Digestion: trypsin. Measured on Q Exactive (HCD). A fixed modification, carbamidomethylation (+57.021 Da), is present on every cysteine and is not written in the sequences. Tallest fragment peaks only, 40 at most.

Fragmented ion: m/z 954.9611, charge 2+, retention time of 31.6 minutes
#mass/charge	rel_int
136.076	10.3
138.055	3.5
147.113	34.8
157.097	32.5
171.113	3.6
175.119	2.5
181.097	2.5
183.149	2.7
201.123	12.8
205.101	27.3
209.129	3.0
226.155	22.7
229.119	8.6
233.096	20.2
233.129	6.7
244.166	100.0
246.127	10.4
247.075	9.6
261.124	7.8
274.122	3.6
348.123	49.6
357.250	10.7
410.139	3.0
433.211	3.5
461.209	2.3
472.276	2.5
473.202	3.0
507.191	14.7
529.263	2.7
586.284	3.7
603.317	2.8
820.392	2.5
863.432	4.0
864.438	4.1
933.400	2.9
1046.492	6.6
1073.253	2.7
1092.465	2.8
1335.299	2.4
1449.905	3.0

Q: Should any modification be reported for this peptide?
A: No, none to report.

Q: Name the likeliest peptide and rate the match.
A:
- TMDIGGDKDLPYMDLPK	0.99

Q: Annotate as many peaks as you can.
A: 136.076 Y immonium, 147.113 y1, 171.113 int. IG, 201.123 int. DI-CO, 205.101 a2, 226.155 y2-H2O, 229.119 int. DI, 233.096 b2, 233.129 int. PY-CO, 244.166 y2, 247.075 int. MD, 261.124 int. PY, 348.123 b3, 357.250 y3, 410.139 int. YMD, 433.211 a4, 461.209 b4, 472.276 y4, 507.191 int. PYMD, 603.317 y5, 863.432 y7, 864.438 y7 M+1, 933.400 b9, 1046.492 b10